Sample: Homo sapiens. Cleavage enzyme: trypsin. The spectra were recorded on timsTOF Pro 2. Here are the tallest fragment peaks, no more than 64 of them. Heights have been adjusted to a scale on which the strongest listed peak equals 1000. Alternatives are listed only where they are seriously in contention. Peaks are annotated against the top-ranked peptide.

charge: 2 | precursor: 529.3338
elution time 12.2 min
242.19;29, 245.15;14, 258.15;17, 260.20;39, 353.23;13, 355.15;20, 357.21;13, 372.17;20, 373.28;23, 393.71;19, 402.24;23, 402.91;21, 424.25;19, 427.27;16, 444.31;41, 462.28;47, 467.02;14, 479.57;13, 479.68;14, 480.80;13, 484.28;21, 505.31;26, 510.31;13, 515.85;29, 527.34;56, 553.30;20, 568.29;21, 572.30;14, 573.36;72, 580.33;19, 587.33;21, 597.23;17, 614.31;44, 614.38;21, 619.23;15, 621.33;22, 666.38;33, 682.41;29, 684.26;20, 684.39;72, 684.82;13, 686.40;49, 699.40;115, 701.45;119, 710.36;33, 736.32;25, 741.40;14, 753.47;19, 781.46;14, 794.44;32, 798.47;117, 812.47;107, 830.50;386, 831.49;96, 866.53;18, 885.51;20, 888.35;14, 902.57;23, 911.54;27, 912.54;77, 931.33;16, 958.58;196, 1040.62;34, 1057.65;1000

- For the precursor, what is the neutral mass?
  1056.653 Da = 2 × (m/z − 1.00728).

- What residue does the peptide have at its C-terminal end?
  That is lysine (K).

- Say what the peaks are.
  y(3)+: 373.28
y(4)+: 444.31
y(5)+: 573.36
y(6)+: 701.45
y(7)+: 830.50
y(8)+: 958.58
b(3)+: 357.21
b(7)+: 798.47
b(8)+: 911.54
y(7)-H2O+: 812.47
b(7)-NH3+: 781.46
parent+: 1057.65

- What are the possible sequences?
    VKEKEAILK (firm)

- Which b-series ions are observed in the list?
  b3, b7 and b8.

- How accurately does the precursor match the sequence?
  From the calculated m/z, 529.3344, an error of -1.2 ppm follows.